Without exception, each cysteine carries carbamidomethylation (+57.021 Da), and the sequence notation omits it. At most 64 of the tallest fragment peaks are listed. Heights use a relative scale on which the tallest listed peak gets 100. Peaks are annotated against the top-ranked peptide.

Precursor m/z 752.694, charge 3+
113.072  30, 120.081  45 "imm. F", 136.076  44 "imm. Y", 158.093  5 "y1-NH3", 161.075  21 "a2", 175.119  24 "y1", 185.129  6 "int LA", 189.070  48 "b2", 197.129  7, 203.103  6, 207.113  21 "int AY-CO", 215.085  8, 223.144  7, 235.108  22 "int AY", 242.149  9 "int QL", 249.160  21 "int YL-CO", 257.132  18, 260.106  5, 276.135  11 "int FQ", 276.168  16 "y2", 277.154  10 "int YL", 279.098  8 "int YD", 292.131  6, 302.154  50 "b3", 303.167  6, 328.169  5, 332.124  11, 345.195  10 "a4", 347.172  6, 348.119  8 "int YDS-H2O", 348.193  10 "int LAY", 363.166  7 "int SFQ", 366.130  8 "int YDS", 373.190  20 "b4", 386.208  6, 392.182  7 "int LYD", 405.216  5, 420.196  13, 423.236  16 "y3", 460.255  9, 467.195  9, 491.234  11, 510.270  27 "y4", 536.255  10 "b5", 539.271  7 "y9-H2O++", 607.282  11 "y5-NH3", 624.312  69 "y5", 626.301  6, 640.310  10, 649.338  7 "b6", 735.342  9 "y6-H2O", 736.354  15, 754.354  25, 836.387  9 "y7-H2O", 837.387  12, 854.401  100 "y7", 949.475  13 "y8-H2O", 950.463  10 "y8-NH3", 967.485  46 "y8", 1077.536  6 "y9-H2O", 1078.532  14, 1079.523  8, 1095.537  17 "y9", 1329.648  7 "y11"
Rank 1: GMLAYLYDSFQLTENSFTR
Chance of being right: 99%
Chemical formula: C102H150N24O32S | Calculated monoisotopic mass: 2255.0569 Da | Intensity explained: 76% | Protein: DNA polymerase subunit gamma-2 (POLG2, Q9UHN1) | Position in protein: 345-363 | Neutral mass: 2255.060 Da | Residues the ladder does not order: G1-M2, Y7-D8, S9-F10, T13-E14

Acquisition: Sampled organism(s): Homo sapiens. The proteins had been digested by trypsin. The method of fragmentation was HCD.